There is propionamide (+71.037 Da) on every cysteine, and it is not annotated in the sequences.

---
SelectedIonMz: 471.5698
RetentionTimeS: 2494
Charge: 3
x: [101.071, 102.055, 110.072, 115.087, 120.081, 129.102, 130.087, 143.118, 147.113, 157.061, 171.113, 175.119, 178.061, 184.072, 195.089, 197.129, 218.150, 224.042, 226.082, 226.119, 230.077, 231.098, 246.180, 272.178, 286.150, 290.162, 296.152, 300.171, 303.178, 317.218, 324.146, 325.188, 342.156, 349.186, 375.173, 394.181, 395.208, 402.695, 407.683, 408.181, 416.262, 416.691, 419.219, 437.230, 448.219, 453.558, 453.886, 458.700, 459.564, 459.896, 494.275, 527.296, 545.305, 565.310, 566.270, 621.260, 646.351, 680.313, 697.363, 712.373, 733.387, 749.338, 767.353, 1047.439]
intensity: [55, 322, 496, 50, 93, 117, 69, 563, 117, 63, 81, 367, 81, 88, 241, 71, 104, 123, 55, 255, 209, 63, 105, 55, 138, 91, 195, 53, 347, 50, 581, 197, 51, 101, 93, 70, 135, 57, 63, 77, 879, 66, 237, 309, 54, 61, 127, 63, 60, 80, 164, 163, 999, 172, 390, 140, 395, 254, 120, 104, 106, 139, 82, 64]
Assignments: 175.119 [y1], 303.178 [y2], 416.262 [y3], 545.305 [y4], 646.351 [y5], 733.387 [y6], 324.146 [b2], 437.230 [b3], 566.270 [b4], 680.313 [b5], 767.353 [b6], 286.150 [y2-NH3], 527.296 [y4-H2O], 419.219 [b3-H2O], 749.338 [b6-H2O], 375.173 [b6-H2O^2], 296.152 [a2], 231.098 [internal-TE], 272.178 [internal-WL-CO], 300.171 [internal-WL], 101.071 [imm(Q)], 102.055 [imm(E)], 110.072 [imm(H)]
Best hit: HWLENSTEIQR
Assignment confidence: firm
Calculated mass: 1411.6844 Da | Matched intensity: 59% | Cleavages seen: 9 of 10 | Species: Bos taurus

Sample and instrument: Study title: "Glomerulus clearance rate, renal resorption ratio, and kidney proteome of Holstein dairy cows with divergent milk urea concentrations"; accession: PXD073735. Sample from Bos taurus. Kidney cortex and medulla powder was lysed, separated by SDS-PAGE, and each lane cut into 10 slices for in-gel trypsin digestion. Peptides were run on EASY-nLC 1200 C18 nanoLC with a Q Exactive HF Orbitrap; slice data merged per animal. The sample: strain: German Holstein; material: kidney cortex and medulla; medium: total mixed ration, 15% crude protein. The proteins were cleaved with trypsin. Note that the instrument was Q Exactive HF.